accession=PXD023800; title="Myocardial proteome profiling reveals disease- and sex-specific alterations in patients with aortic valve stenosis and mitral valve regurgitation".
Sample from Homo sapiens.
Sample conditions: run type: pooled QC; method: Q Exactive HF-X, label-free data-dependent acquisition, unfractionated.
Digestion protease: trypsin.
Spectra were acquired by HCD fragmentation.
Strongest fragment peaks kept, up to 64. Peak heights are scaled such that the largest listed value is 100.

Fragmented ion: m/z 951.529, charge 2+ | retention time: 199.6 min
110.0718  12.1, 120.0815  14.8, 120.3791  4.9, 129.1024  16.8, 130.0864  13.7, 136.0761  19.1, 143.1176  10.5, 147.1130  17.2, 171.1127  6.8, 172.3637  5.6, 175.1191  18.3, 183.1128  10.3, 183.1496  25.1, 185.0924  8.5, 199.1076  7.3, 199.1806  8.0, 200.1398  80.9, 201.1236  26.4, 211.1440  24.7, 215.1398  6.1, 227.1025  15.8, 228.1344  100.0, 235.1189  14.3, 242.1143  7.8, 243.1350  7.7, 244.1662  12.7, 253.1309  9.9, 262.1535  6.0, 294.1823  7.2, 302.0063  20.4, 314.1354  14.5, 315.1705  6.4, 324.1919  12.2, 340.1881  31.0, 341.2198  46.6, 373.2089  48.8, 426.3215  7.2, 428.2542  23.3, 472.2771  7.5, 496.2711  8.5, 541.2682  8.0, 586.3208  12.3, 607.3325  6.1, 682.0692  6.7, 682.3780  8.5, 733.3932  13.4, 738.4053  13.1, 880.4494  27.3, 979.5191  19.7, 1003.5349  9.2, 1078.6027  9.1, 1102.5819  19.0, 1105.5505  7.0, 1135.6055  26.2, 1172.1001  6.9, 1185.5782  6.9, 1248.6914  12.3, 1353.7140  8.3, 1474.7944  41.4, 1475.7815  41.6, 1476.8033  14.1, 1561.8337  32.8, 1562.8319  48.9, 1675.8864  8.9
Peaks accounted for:
m/z 147.1130: y1 +K
m/z 373.2089: y3 +PE
m/z 472.2771: y4 +V
m/z 586.3208: y5 +N
m/z 733.3932: y6 +F
m/z 880.4494: y7 +F
m/z 979.5191: y8 +V
m/z 1078.6027: y9 +V
m/z 1135.6055: y10 +G
m/z 1248.6914: y11 +L
m/z 1474.7944: y13 +PE
m/z 1561.8337: y14 +S
m/z 228.1344: b2 +NL
m/z 341.2198: b3 +I
m/z 428.2542: b4 +S
m/z 129.1024: y1-H2O
m/z 130.0864: y1-NH3
m/z 324.1919: b3-NH3
m/z 200.1398: a2
m/z 143.1176: int. LG-CO
m/z 171.1127: int. LG
m/z 183.1128: int. IS-H2O
m/z 185.0924: int. SP
m/z 199.1076: int. PE-CO
m/z 201.1236: int. IS
m/z 215.1398: int. EL-CO
m/z 227.1025: int. PE
m/z 243.1350: int. EL
m/z 314.1354: int. SPE
m/z 340.1881: int. PEL
m/z 120.0815: immonium F
m/z 1562.8319: y14 iso1
Ranking:
1. NLISPELGVVFFNVPEK	90%
Modified residues: none
Chemical formula: C90H140N20O25
Bond coverage: 13 of 16
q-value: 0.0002
Stretches of unproven order: N1-L2, P5-E6, P15-E16